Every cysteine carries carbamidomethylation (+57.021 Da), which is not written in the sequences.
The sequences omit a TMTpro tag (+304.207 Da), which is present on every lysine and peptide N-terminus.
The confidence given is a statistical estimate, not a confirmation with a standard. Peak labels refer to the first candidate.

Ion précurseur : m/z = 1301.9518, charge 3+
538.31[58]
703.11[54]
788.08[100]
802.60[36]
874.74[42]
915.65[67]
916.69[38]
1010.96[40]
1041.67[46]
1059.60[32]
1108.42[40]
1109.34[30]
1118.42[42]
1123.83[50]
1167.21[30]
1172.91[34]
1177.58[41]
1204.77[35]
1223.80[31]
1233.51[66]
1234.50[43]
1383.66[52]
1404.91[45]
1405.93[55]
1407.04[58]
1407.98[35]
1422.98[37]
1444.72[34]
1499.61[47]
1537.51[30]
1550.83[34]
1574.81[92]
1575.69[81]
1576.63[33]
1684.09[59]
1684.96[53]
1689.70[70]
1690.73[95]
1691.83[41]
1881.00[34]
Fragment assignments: 538.31 [y4]; 1233.51 [y10]; 1574.81 [y13 +PDE]; 788.08 [y13 2+]; 1689.70 [y14 +D]; 1177.58 [y20 2+]; 802.60 [b5]; 915.65 [b6 +L]; 1059.60 [b8 +GS]; 1550.83 [b12]; 1108.42 [b18 2+]; 1444.72 [b24 2+]; 1684.09 [b28 2+]; 1041.67 [b8-H2O]; 1204.77 [b9-H2O]; 1404.91 [b11-H2O]; 1422.98 [y24 2+ or b11]; 916.69 [b6 isotope]; 1234.50 [y10 isotope]; 1575.69 [y13 isotope]
Call: VTLALLGSYTVQSELGDYDPDECGSDYISEFR
Match probability: 0.90
PTMs: only the fixed ones | Theoretical neutral mass: 3902.8369 Da | Mass error: -0.8 ppm | Intensity explained: 54% | Organism: Homo sapiens | Precursor neutral mass: 3902.834 Da | Residues whose order the peaks leave open: V1-L5, G7-S8, Y9-Q12, S13-Y18, P20-E22, C23-G24, S25-I28, S29-R32

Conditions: The sample material stems from Homo sapiens. Experimental condition: material: retina (macular punch inferior to fovea); mixed in multiplex: post-mortem interval 12 h and 18 h, 7 donors; fraction: high pH fraction 29% acetonitrile. Proteins were subjected to digestion with trypsin. These are CID spectra acquired on Orbitrap Eclipse. Fragment tolerance: 0.5 m/z.